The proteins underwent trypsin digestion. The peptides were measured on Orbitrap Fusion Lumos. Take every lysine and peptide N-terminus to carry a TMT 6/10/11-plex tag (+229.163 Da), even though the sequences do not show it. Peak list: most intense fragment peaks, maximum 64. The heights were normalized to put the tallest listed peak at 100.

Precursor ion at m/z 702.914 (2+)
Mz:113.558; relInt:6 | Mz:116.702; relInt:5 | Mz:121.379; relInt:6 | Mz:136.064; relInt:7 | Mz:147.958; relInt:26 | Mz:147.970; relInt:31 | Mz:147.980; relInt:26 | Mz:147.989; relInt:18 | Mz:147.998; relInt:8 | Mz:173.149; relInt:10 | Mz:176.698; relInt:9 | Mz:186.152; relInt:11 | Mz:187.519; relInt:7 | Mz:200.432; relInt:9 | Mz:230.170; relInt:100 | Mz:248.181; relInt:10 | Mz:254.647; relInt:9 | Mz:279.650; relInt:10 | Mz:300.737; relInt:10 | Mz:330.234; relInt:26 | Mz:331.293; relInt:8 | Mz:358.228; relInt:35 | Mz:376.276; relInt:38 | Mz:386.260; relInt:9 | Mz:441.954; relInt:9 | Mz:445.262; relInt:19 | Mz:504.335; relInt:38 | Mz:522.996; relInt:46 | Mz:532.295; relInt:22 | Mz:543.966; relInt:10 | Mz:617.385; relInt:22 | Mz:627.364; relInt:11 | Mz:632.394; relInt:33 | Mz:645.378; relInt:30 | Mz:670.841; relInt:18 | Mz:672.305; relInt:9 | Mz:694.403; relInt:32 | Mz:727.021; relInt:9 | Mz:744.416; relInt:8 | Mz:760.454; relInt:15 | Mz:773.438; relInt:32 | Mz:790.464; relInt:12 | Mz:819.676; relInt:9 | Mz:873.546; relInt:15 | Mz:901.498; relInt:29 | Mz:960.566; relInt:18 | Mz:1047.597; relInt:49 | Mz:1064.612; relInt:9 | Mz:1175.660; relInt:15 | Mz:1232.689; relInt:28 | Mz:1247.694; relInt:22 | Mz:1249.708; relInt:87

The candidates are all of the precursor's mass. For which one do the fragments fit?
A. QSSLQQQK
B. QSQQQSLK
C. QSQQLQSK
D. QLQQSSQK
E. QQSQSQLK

The peptide is QSSLQQQK (A). Matched b and y ions: 13 for A, 5 for B, 5 for C, 5 for D and 3 for E.

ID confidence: confident
Matched peaks:
cleaved tag: 230.170
a1: 330.234
b1: 358.228
y1: 376.276
b2: 445.262
y2: 504.335
b3: 532.295
a4: 617.385
b4-18: 627.364
y3: 632.394
b4: 645.378
precursor-17^2+: 694.403
y4: 760.454
b5: 773.438
y5: 873.546
b6: 901.498
y6: 960.566
y7: 1047.597